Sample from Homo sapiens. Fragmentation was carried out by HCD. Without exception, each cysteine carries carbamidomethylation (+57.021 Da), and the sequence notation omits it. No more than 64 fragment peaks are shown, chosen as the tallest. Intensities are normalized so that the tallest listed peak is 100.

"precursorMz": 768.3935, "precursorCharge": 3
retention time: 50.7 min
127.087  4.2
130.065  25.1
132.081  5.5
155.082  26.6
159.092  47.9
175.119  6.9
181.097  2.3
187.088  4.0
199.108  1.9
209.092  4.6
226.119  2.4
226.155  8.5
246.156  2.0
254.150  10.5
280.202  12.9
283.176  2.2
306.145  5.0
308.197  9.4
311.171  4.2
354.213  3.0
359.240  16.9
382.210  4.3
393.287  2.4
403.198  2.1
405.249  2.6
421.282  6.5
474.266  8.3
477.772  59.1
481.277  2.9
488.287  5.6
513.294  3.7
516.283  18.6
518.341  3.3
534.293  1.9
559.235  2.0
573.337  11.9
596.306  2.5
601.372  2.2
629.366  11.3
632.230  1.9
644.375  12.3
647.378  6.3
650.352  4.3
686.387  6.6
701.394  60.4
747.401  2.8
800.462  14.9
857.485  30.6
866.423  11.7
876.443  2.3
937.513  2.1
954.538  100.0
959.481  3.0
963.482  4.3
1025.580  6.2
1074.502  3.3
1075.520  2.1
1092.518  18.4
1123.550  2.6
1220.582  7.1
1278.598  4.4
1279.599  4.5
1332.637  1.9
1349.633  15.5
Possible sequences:
1) EPPPLLGGDTDWAPGVGAVDLAR, probability 99%
Modifications: none | Molecular formula: C103H159N27O33 | Error: -0.3 ppm | Explained intensity: 82% | Protein match: Protein FAM131B (FAM131B, Q86XD5) | Residues: 248-270 | Neutral mass: 2302.159 Da
Fragment annotation:
127.087 → int(PG-CO)
155.082 → int(PG)
159.092 → Imm-W
175.119 → y1
199.108 → a2
209.092 → b2-H2O
226.119 → int(APG)
246.156 → y2
254.150 → int(PGV)
306.145 → b3-H2O
308.197 → int(PPL)
311.171 → int(PGVG)
359.240 → y3
382.210 → int(PGVGA)
403.198 → b4-H2O
405.249 → int(PPPL)
421.282 → int(PPLL)
474.266 → y4
477.772 → y10 2+
481.277 → int(PGVGAV)
513.294 → y11 2+
516.283 → b5-H2O
534.293 → b5
573.337 → y5
629.366 → b6-H2O
644.375 → y6
647.378 → b6
686.387 → b7-H2O
701.394 → y7
800.462 → y8
857.485 → y9
876.443 → b9
937.513 → y10-NH3
954.538 → y10
959.481 → b10-H2O
1025.580 → y11
1074.502 → b11-H2O
1092.518 → b11
1278.598 → b12
1279.599 → b12 iso1
1349.633 → b13